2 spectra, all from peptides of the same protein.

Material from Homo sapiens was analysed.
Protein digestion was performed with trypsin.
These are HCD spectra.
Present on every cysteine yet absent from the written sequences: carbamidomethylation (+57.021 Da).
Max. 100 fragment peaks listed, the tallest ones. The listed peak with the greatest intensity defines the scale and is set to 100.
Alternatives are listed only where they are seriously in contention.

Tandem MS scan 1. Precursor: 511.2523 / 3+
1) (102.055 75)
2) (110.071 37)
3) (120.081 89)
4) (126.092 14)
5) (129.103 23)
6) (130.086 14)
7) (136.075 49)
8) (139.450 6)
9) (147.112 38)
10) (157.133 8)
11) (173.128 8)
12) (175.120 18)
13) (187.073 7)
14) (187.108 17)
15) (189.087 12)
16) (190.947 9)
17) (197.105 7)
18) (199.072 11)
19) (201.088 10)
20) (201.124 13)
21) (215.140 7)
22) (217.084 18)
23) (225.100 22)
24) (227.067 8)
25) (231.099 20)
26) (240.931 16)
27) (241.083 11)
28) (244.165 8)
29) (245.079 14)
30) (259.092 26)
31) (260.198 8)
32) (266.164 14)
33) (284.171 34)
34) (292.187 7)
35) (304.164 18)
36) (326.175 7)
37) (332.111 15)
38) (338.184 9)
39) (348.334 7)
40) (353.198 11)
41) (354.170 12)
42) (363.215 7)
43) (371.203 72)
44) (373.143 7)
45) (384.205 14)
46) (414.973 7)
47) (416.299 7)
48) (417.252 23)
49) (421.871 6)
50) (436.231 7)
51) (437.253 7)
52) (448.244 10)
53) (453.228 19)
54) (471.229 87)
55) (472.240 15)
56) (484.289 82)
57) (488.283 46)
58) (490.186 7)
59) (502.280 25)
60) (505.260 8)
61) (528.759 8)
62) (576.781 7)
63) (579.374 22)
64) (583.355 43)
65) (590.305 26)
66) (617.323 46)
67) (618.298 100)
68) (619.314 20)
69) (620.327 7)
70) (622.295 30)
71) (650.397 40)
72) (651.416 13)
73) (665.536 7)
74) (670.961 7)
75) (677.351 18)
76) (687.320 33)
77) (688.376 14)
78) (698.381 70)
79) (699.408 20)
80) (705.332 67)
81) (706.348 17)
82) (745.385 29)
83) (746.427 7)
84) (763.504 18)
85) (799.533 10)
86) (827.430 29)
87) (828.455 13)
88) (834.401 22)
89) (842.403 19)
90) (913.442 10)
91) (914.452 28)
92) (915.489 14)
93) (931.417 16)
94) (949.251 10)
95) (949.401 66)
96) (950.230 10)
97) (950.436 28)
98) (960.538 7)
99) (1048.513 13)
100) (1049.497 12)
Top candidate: [+42.0106]-RQGSFSEDVISHK, 99%
Assignments: 147.112 -> y1, 284.171 -> y2, 371.203 -> y3, 484.289 -> y4, 583.355 -> y5, 698.381 -> y6, 827.430 -> y7, 914.452 -> y8, 471.229 -> b4, 618.298 -> b5, 705.332 -> b6, 949.401 -> b8, 129.103 -> y1-H2O, 130.086 -> y1-NH3, 687.320 -> b6-H2O, 590.305 -> a5, 173.128 -> internal-IS-CO, 189.087 -> internal-SE-CO, 197.105 -> internal-SH-CO, 199.072 -> internal-SE-H2O, 201.124 -> internal-IS, 217.084 -> internal-SE, 225.100 -> internal-SH, 338.184 -> internal-ISH, 437.253 -> internal-VISH, 102.055 -> imm(E), 110.071 -> imm(H), 120.081 -> imm(F)

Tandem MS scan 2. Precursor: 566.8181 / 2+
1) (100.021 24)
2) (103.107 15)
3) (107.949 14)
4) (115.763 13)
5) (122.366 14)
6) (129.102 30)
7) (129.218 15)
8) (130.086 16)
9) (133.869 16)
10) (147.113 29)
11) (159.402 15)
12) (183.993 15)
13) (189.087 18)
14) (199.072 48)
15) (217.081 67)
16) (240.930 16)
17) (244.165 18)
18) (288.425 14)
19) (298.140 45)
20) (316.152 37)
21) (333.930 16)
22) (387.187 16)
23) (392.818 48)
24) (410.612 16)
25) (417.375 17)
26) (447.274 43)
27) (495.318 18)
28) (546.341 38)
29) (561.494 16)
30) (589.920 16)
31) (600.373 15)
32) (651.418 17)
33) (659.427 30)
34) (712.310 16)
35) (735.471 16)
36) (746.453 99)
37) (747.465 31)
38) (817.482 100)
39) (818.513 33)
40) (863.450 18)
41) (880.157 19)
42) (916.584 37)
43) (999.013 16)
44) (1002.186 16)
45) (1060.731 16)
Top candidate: [+42.0106]-SSVASLVGRSK, 99%
Assignments: 147.113 -> y1, 447.274 -> y4, 546.341 -> y5, 659.427 -> y6, 746.453 -> y7, 817.482 -> y8, 217.081 -> b2, 316.152 -> b3, 387.187 -> b4, 129.102 -> y1-H2O, 130.086 -> y1-NH3, 199.072 -> b2-H2O, 298.140 -> b3-H2O, 189.087 -> a2

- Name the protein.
  Microtubule-actin cross-linking factor 1, isoforms 1/2/3/4/5 (MACF1, Q9UPN3).